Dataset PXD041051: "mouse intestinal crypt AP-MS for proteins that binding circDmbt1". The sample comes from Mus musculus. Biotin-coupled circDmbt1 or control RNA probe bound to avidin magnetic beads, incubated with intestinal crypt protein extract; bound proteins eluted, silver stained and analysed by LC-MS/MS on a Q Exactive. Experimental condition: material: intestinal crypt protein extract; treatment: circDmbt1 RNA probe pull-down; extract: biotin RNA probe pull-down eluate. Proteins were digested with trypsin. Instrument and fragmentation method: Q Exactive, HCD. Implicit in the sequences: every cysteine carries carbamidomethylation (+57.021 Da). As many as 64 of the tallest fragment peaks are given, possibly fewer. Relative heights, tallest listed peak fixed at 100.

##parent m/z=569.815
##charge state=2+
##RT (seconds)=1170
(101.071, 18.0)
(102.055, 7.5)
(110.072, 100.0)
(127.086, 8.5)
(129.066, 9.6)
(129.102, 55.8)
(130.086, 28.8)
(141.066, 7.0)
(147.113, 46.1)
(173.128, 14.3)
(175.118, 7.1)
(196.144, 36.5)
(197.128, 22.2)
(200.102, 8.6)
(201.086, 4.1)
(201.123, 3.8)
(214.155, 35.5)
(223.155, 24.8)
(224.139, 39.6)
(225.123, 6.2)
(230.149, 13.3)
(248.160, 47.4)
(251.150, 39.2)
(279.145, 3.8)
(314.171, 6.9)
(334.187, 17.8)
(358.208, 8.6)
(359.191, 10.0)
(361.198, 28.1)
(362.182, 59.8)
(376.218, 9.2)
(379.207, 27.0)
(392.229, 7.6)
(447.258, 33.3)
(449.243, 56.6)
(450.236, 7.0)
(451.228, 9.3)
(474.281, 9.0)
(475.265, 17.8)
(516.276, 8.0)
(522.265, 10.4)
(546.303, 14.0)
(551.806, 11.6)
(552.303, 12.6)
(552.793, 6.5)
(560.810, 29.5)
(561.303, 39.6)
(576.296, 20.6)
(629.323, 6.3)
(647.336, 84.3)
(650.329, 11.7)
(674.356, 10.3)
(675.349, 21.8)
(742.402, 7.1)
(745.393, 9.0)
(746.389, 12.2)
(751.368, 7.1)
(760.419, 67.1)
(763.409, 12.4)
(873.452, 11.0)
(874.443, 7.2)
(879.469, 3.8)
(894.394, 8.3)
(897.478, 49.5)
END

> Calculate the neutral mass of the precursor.
Evaluating 2 × (m/z − 1.00728) gives 1137.615 Da.

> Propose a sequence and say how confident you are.
#1 QLHLAEAQTK	secure

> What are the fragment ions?
101.071 a1
102.055 imm. E
110.072 imm. H
129.102 y1-H2O
130.086 y1-NH3
147.113 y1
200.102 internal-AQ
201.086 internal-AE
214.155 a2
223.155 internal-LH-CO
224.139 b2-H2O
225.123 b2-NH3
230.149 y2-H2O
248.160 y2
251.150 internal-LH
314.171 internal-LAE
358.208 y3-H2O
359.191 y3-NH3
361.198 b3-H2O
362.182 b3-NH3
376.218 y3
379.207 b3
447.258 y4
449.243 y8 2+
451.228 internal-HLAE
474.281 b4-H2O
475.265 b4-NH3
546.303 b5-NH3
560.810 parent-H2O 2+
561.303 parent-NH3 2+
576.296 y5
629.323 y6-H2O
647.336 y6
674.356 b6-H2O
675.349 b6-NH3
742.402 y7-H2O
745.393 b7-H2O
746.389 b7-NH3
760.419 y7
763.409 b7
873.452 b8-H2O
874.443 b8-NH3
879.469 y8-H2O
897.478 y8

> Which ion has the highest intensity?
Ion: imm. H. m/z: 110.072. Corresponds to the immonium ion of histidine.

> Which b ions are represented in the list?
b3 and b7.

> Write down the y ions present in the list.
y1, y2, y3, y4, y5, y6, y7 and y8.